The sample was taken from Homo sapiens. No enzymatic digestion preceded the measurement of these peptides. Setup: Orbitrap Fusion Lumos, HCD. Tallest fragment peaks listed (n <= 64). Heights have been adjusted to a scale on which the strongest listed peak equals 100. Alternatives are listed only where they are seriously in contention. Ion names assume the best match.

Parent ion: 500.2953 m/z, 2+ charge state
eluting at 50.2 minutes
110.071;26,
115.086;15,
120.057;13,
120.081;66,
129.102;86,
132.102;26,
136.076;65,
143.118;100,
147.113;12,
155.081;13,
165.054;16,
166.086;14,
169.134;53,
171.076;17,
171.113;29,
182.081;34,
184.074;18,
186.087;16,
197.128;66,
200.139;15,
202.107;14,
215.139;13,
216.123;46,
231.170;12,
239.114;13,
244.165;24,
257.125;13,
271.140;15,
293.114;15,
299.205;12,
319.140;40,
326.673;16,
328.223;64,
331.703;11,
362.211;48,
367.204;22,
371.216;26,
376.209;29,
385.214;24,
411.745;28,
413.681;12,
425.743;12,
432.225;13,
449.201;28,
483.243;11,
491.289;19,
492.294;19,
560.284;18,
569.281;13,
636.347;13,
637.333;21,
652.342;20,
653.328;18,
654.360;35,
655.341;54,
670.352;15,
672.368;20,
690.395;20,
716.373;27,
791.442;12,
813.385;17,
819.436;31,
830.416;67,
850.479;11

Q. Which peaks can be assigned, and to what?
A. 132.102 y1 | 231.170 y2 | 239.114 b2-H2O | 257.125 b2 | 328.223 y3 | 376.209 b7-H2O²⁺ | 425.743 b8-H2O²⁺ | 491.289 precursor-H2O²⁺ | 654.360 b6-H2O | 655.341 b6-NH3 | 672.368 b6 | 850.479 b8-H2O

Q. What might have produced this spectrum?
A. QQKTSVPVL (very high)

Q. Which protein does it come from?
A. Elongator complex protein 1 (ELP1, O95163), residues 1302 to 1310.